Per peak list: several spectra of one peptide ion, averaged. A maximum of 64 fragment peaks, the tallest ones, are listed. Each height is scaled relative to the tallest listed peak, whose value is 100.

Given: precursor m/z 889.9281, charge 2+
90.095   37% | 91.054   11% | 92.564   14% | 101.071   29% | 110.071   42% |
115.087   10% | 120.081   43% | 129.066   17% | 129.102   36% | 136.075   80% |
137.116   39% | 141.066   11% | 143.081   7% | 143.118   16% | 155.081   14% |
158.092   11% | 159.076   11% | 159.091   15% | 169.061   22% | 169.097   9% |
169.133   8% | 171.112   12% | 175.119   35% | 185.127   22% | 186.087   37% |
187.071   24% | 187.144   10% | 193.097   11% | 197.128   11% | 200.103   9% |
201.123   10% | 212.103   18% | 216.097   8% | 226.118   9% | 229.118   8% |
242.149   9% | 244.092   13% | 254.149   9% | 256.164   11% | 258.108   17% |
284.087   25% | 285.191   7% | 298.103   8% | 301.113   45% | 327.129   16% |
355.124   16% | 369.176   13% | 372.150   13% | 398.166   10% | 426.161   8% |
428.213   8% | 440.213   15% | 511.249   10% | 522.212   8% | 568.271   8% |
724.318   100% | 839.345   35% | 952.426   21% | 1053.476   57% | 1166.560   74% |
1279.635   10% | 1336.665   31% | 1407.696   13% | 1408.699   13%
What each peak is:
724.32 → y6
1166.56 → y10
1053.48 → y9
301.11 → b3
120.08 → F immonium
186.09 → b2
839.35 → y7
175.12 → y1
1336.67 → y12
101.07 → Q immonium
284.09 → b3-NH3
187.07 → internal DA
169.06 → b2-NH3
952.43 → y8
129.07 → internal AG
258.11 → internal DAA
143.12 → internal GI-CO
355.12 → b4-NH3
1408.70 → y13 13C
1407.70 → y13
244.09 → internal QD
372.15 → b4
171.11 → internal GI
159.08 → internal DA-CO
158.09 → a2
201.12 → internal ID-CO
115.09 → internal AA-CO
1279.64 → y11
242.15 → internal AGI
200.10 → internal AAG
426.16 → b5-NH3
522.21 → y4-NH3
216.10 → internal QD-CO
229.12 → internal ID
143.08 → internal AA
Peptide call: GQDAAGIITIDANNCFR
Confidence in the match: very strong
Runners-up: none
PTMs: none
Molecular formula: C74H119N23O26S
Intensity explained: 62%
Cleavages seen: 11 of 16
Order not shown by the fragments: G1-Q2, A12-F16

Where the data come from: Sample origin: Escherichia coli. These are HCD spectra.